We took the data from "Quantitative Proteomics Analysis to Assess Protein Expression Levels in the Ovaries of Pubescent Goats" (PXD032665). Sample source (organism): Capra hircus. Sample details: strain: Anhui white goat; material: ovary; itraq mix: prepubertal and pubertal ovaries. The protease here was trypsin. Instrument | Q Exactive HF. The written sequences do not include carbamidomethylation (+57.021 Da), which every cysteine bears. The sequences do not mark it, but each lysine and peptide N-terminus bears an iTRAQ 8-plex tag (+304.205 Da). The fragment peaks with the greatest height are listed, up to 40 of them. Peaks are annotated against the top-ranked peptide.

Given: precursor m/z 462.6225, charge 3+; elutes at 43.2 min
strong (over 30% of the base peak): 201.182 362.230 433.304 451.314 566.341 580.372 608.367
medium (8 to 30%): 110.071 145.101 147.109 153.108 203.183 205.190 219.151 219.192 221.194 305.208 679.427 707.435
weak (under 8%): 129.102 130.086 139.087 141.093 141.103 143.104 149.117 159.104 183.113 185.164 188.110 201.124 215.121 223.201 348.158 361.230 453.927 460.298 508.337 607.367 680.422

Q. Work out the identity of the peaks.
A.
- y1, 451.31
- y2, 566.34
- y3, 679.43
- b1, 362.23
- b3, 608.37
- b4, 707.44
- a2, 433.30
- a3, 580.37
- whole tag, 305.21

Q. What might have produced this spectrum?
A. GVFVLN(deam)K, high, 98%

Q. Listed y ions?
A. y1, y2 and y3.

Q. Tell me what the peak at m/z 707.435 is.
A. The peak at m/z 707.435 belongs to b4, i.e. the first 4 residues (GVFV), charge 1+.

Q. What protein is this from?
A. Complement C3 (C3, Q2UVX4, Bos taurus), residues 599 to 605 (not unique: other genes encoding it, 11).

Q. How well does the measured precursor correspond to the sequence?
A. The expected m/z is 462.6253, making the error -6.0 ppm.